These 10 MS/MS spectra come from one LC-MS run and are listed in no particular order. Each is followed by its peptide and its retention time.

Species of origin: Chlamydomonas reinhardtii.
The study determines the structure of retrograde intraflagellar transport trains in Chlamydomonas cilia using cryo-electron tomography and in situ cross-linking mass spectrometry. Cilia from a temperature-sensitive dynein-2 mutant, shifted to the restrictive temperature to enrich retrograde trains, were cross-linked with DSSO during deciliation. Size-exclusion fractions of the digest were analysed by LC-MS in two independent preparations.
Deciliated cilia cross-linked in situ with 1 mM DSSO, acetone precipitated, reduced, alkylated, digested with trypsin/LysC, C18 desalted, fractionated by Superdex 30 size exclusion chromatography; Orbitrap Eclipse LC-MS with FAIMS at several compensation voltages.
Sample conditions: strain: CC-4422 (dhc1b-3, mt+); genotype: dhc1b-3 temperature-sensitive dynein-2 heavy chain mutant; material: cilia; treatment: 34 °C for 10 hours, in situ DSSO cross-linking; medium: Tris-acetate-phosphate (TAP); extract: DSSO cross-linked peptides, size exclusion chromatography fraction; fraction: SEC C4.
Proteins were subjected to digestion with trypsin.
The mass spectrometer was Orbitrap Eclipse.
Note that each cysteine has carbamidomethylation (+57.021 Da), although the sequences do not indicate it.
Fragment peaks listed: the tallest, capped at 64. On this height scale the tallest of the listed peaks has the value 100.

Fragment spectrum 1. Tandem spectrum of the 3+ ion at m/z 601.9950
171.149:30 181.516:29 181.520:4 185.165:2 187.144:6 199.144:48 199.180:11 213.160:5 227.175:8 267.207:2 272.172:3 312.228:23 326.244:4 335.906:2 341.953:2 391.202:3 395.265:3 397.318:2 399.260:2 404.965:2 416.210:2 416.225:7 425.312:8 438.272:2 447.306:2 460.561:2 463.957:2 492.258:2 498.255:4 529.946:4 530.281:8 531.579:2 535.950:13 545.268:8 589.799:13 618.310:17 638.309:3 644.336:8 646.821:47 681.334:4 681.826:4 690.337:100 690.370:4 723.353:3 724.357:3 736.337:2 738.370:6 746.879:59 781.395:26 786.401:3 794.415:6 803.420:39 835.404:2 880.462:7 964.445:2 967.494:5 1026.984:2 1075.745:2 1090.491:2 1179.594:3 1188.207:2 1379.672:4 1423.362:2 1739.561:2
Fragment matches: {"171.149": "a(2)", "185.165": "internal VI-CO", "199.144": "b(2)", "199.180": "internal IL-CO", "213.160": "internal VI", "227.175": "internal IL", "272.172": "y(2)", "312.228": "b(3)", "326.244": "internal VIL", "391.202": "y(7)^2+", "397.318": "a(4)", "416.225": "y(4)", "425.312": "b(4)", "498.255": "y(15)^3+", "535.950": "y(16)^3+", "545.268": "y(5)", "589.799": "y(11)^2+", "618.310": "y(12)^2+", "638.309": "y(13)-NH3^2+", "644.336": "y(6)", "646.821": "y(13)^2+", "681.334": "y(14)-H2O^2+", "681.826": "y(14)-NH3^2+", "690.337": "y(14)^2+", "738.370": "y(15)-NH3^2+", "746.879": "y(15)^2+", "781.395": "y(7)", "794.415": "y(16)-H2O^2+", "803.420": "y(16)^2+", "880.462": "y(8)", "967.494": "y(9)", "1379.672": "y(14)"}
Top candidate: VVILSGGPNSVHVEGSPR
Certainty: 99%
Recorded at 33.2 min

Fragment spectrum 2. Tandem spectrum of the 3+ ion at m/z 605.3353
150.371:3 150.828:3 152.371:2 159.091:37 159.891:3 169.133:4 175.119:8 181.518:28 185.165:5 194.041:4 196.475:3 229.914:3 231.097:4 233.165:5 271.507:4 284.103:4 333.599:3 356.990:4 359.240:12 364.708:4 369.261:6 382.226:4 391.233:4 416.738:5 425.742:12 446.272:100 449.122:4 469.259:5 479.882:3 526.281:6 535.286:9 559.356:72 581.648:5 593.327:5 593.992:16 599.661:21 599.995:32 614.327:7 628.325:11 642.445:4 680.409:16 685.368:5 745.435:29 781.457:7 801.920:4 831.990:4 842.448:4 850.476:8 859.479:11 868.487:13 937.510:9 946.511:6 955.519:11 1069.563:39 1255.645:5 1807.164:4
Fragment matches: {"159.091": "Imm-W", "175.119": "y(1)", "185.165": "a(2)", "359.240": "y(3)", "364.708": "y(6)-NH3^2+", "369.261": "b(3)", "382.226": "b(7)-H2O^2+", "391.233": "b(7)^2+", "425.742": "b(8)-H2O^2+", "446.272": "y(4)", "469.259": "b(9)-H2O^2+", "526.281": "b(10)-H2O^2+", "535.286": "b(10)^2+", "559.356": "y(5)", "599.661": "p-NH3^3+", "599.995": "p-NH3^3+ 13C", "628.325": "b(11)^2+", "680.409": "b(6)", "745.435": "y(6)", "781.457": "b(7)", "842.448": "y(7)-NH3", "850.476": "b(8)-H2O", "859.479": "y(7)", "868.487": "b(8)", "937.510": "b(9)-H2O", "946.511": "y(8)", "955.519": "b(9)", "1069.563": "b(10)", "1255.645": "b(11)"}
Top candidate: LVRPVDTSSNWLSALR
Certainty: 99%
Recorded at 54.3 min

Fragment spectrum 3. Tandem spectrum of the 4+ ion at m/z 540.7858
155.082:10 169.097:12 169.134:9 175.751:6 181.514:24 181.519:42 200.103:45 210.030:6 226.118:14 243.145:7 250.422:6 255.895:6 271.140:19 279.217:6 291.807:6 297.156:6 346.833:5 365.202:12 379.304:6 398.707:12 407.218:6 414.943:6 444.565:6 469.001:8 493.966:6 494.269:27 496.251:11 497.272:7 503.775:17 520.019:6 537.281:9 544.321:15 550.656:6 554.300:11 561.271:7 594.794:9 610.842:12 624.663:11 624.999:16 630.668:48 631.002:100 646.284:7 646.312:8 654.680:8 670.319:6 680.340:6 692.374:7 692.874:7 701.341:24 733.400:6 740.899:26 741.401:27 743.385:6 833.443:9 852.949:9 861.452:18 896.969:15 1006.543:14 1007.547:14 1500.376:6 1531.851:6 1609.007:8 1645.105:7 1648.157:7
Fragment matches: {"200.103": "b(3)", "226.118": "internal PAG", "243.145": "a(4)", "271.140": "b(4)", "297.156": "internal APAG", "398.707": "y(7)^2+", "494.269": "y(13)^3+", "496.251": "b(7)", "503.775": "y(9)^2+", "544.321": "y(5)", "554.300": "y(10)^2+", "610.842": "y(11)^2+", "630.668": "y(18)^3+", "631.002": "y(18)^3+ 13C", "680.340": "b(9)", "692.374": "y(12)^2+", "692.874": "y(12)^2+ 13C", "740.899": "y(13)^2+", "741.401": "y(13)^2+ 13C", "861.452": "y(16)^2+", "896.969": "y(17)^2+", "1006.543": "y(9)", "1007.547": "y(9) 13C"}
Top candidate: GAAAPAGPSPYLTPLHDGRSPK
Certainty: 99%
Recorded at 27.7 min

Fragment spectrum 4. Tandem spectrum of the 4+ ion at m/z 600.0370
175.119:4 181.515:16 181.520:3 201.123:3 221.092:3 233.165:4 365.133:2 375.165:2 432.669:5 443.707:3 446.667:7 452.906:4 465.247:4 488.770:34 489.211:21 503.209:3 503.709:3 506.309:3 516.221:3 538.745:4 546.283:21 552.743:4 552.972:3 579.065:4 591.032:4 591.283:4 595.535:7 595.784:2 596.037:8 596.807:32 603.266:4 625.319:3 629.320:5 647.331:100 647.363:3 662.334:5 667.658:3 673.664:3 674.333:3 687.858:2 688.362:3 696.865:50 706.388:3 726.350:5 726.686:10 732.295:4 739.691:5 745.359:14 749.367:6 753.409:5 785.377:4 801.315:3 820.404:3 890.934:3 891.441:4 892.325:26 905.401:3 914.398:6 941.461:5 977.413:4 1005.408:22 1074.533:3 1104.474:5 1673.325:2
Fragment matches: {"175.119": "y(1)", "201.123": "internal VT", "221.092": "b(2)", "446.667": "b(8)^2+", "488.770": "y(9)^2+", "503.209": "b(9)^2+", "503.709": "b(9)^2+ 13C", "506.309": "y(4)", "516.221": "b(5)", "546.283": "y(10)^2+", "552.743": "b(10)^2+", "595.535": "p-H2O^4+", "595.784": "p-NH3^4+", "596.807": "y(11)^2+", "603.266": "b(11)^2+", "647.331": "y(12)^2+", "673.664": "y(18)^3+", "687.858": "y(13)-H2O^2+", "688.362": "y(13)-H2O^2+ 13C", "696.865": "y(13)^2+", "706.388": "y(6)", "726.350": "y(20)^3+", "726.686": "y(20)^3+ 13C", "732.295": "b(7)", "745.359": "y(21)^3+", "753.409": "y(14)^2+", "890.934": "y(16)^2+", "891.441": "y(16)^2+ 13C", "892.325": "b(8)", "941.461": "y(17)^2+", "977.413": "a(9)", "1005.408": "b(9)", "1074.533": "y(10)-NH3", "1104.474": "b(10)"}
Top candidate: YGSAHTDCIVTTDGGRAEAFLR
Certainty: 99%
Recorded at 36.7 min

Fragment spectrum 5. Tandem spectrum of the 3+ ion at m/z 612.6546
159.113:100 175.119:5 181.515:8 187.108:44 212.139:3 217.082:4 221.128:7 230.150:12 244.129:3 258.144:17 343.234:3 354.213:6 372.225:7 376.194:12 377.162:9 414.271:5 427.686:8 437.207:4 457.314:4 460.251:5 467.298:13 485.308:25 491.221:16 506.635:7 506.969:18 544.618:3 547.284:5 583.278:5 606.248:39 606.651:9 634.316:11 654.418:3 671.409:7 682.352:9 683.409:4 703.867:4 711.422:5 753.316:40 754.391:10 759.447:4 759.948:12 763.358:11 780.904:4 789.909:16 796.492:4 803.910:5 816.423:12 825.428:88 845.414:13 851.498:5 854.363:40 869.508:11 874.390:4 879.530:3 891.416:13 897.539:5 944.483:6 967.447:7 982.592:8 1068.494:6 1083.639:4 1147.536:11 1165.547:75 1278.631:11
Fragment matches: {"159.113": "a(2)", "175.119": "y(1)", "187.108": "b(2)", "230.150": "a(3)", "244.129": "internal AAT", "258.144": "b(3)", "343.234": "internal TKL", "372.225": "internal AATK", "376.194": "y(3)", "377.162": "y(6)^2+", "414.271": "internal ATKL", "427.686": "y(7)^2+", "491.221": "y(4)", "583.278": "y(10)^2+", "606.248": "y(5)", "606.651": "p-H2O^3+", "671.409": "b(7)", "703.867": "y(12)^2+", "753.316": "y(6)", "754.391": "y(13)^2+", "780.904": "y(14)-H2O^2+", "789.909": "y(14)^2+", "816.423": "y(15)-H2O^2+", "825.428": "y(15)^2+", "851.498": "b(9)-H2O", "854.363": "y(7)", "869.508": "b(9)", "967.447": "y(8)", "982.592": "b(10)", "1068.494": "y(9)", "1083.639": "b(11)", "1147.536": "y(10)-H2O", "1165.547": "y(10)", "1278.631": "y(11)"}
Top candidate: SVAATKLPTLTFDDNSR
Certainty: 99%
Recorded at 43.7 min

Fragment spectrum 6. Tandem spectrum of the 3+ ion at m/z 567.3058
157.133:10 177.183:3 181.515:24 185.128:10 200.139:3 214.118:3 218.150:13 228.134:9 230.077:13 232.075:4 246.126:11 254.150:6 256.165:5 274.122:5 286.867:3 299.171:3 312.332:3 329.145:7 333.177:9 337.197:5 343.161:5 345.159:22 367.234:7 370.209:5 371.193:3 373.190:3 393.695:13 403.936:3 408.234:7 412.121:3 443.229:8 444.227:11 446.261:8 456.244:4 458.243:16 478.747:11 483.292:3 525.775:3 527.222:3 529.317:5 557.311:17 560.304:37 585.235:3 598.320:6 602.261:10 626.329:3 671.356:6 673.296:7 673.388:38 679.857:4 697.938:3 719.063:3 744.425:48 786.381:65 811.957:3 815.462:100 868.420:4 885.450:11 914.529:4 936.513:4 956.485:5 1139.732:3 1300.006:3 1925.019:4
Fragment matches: {"157.133": "a(2)", "185.128": "b(2)", "200.139": "y(2)-H2O", "214.118": "internal VN", "218.150": "y(2)", "228.134": "internal IN", "230.077": "internal ND", "232.075": "internal AC", "246.126": "internal CI-CO", "256.165": "internal AAI", "274.122": "internal CI", "299.171": "internal AIN", "329.145": "internal VND", "333.177": "y(3)", "337.197": "y(6)^2+", "343.161": "internal NID", "345.159": "b(3)", "370.209": "internal AAIN", "373.190": "internal CIV", "408.234": "y(8)^2+", "444.227": "internal ACIV", "446.261": "y(4)", "456.244": "internal INID", "458.243": "b(4)", "529.317": "a(5)", "557.311": "b(5)", "560.304": "y(5)", "671.356": "b(6)", "673.388": "y(6)", "744.425": "y(7)", "786.381": "b(7)", "815.462": "y(8)", "868.420": "b(8)-NH3", "885.450": "b(8)", "914.529": "y(9)", "956.485": "b(9)"}
Top candidate: IACIVNDVAAINIDAK
Certainty: 99%
Recorded at 58.7 min

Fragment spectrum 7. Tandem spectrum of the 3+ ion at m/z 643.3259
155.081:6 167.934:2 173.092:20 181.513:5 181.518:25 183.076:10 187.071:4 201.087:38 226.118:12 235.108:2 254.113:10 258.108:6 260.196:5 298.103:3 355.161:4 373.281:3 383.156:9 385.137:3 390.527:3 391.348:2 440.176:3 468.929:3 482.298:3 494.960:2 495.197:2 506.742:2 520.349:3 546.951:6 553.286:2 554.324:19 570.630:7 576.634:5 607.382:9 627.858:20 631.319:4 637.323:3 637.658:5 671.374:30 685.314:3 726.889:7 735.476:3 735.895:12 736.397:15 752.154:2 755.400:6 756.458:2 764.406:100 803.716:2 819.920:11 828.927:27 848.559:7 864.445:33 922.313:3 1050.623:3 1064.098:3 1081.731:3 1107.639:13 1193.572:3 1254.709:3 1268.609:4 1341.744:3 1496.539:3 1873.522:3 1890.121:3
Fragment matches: {"173.092": "a(2)", "183.076": "b(2)-H2O", "187.071": "internal EG", "201.087": "b(2)", "235.108": "internal SF", "254.113": "b(3)-H2O", "258.108": "internal AEG", "260.196": "y(2)", "373.281": "y(3)", "383.156": "b(4)-H2O", "440.176": "b(5)-H2O", "482.298": "y(8)^2+", "520.349": "y(4)", "554.324": "y(10)^2+", "576.634": "y(16)^3+", "607.382": "y(5)", "627.858": "y(11)^2+", "637.323": "p-H2O^3+", "637.658": "p-H2O^3+ 13C", "671.374": "y(12)^2+", "726.889": "y(13)-H2O^2+", "735.476": "y(6)", "735.895": "y(13)^2+", "736.397": "y(13)^2+ 13C", "755.400": "y(14)-H2O^2+", "764.406": "y(14)^2+", "819.920": "y(15)-H2O^2+", "828.927": "y(15)^2+", "848.559": "y(7)", "864.445": "y(16)^2+", "1050.623": "y(9)", "1107.639": "y(10)", "1254.709": "y(11)", "1341.744": "y(12)"}
Top candidate: EAAEGESFGSDLKSFLIK
Certainty: 99%
Recorded at 61.1 min

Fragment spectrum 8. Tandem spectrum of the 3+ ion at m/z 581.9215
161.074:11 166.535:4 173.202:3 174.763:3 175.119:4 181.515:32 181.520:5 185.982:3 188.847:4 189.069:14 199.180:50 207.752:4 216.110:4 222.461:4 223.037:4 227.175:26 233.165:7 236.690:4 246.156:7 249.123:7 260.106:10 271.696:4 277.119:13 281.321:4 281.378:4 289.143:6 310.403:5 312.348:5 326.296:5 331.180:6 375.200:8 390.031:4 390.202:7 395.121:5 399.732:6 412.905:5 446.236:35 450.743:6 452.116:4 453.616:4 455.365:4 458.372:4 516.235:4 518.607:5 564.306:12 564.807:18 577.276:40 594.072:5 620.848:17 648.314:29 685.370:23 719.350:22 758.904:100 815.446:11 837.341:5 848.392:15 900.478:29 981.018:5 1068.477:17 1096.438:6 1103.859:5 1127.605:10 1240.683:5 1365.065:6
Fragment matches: {"161.074": "a(2)", "175.119": "y(1)", "189.069": "b(2)", "246.156": "y(2)", "260.106": "b(3)", "289.143": "y(5)^2+", "375.200": "y(3)", "446.236": "y(4)", "577.276": "y(5)", "648.314": "y(6)", "719.350": "y(7)", "848.392": "y(8)", "1068.477": "y(10)", "1096.438": "b(11)"}
Top candidate: GMAVDMAGYEAAMAEAR
Certainty: 99%
Recorded at 57.8 min

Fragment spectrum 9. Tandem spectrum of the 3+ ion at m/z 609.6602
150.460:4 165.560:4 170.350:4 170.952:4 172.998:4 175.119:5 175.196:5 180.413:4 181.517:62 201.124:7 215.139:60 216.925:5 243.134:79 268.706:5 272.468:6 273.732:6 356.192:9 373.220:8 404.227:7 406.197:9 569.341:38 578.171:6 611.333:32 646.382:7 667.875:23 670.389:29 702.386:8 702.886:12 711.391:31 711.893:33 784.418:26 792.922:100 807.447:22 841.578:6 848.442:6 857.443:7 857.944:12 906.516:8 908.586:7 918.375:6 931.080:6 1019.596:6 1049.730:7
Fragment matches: {"175.119": "y(1)", "201.124": "internal SL", "215.139": "a(2)", "243.134": "b(2)", "356.192": "y(3)-NH3", "373.220": "y(3)", "404.227": "y(7)^2+", "406.197": "b(3)", "569.341": "y(5)", "611.333": "y(11)^2+", "667.875": "y(12)^2+", "670.389": "y(6)", "702.386": "y(13)-H2O^2+", "702.886": "y(13)-H2O^2+ 13C", "711.391": "y(13)^2+", "711.893": "y(13)^2+ 13C", "792.922": "y(14)^2+", "807.447": "y(7)", "848.442": "y(15)-H2O^2+", "857.443": "y(15)^2+", "857.944": "y(15)^2+ 13C", "906.516": "y(8)", "1019.596": "y(9)"}
Top candidate: LEYSLSDLVHTPVPTR
Certainty: 99%
Recorded at 57.7 min

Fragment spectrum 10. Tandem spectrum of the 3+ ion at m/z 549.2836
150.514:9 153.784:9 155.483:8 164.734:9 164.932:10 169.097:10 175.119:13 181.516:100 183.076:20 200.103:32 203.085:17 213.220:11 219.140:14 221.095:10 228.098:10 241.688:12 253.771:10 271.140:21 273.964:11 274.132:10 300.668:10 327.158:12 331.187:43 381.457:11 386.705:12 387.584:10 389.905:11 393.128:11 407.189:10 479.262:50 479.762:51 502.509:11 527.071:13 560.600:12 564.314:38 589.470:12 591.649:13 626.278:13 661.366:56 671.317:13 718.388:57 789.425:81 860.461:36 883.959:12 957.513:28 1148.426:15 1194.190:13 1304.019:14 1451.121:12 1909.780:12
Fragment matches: {"169.097": "internal PA", "175.119": "y(1)", "183.076": "b(2)-NH3", "200.103": "b(2)", "203.085": "internal AM", "271.140": "b(3)", "331.187": "y(5)^2+", "386.705": "y(7)-NH3^2+", "479.262": "y(9)^2+", "479.762": "y(9)^2+ 13C", "564.314": "y(4)", "661.366": "y(5)", "671.317": "b(7)-H2O", "718.388": "y(6)", "789.425": "y(7)", "860.461": "y(8)", "957.513": "y(9)"}
Top candidate: AQAMLSSPAAGPFLER
Certainty: 99%
Recorded at 51.4 min